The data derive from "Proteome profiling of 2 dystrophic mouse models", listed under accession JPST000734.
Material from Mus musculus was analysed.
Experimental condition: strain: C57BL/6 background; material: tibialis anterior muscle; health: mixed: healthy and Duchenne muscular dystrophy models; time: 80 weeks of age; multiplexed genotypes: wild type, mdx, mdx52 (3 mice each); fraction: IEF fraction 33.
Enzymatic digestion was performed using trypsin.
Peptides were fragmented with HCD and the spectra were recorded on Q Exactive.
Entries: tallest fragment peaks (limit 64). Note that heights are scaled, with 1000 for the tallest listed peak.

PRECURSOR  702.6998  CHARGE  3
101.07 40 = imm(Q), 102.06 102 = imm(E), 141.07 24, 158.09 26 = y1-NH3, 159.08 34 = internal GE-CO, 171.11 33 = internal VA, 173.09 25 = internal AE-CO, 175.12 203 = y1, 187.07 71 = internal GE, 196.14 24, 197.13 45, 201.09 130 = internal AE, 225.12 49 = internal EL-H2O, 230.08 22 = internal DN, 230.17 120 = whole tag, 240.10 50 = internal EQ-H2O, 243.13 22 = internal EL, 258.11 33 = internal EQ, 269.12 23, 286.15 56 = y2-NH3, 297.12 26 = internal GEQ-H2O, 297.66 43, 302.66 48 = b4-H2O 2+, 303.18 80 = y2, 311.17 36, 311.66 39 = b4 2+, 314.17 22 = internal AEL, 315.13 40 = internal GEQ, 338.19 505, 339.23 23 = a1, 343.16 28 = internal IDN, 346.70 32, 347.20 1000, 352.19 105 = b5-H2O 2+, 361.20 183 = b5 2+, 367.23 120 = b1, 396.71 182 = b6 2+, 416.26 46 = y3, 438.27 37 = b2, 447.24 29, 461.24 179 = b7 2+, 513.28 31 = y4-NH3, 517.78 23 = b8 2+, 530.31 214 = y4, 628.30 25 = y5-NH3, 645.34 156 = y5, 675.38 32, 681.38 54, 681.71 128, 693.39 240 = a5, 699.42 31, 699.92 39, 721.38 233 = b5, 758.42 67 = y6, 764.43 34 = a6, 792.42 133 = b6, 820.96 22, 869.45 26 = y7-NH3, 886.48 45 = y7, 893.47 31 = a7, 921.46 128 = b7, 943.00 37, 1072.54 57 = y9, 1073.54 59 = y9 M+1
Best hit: [TMT6plex]-HAD[Dehydrated]SVAELGEQIDNLQR
Match probability: 0.70
Other candidates: [TMT6plex]-HADS[Dehydrated]VAELGEQIDNLQR (confidence 0.20)
The fragments leave the site open.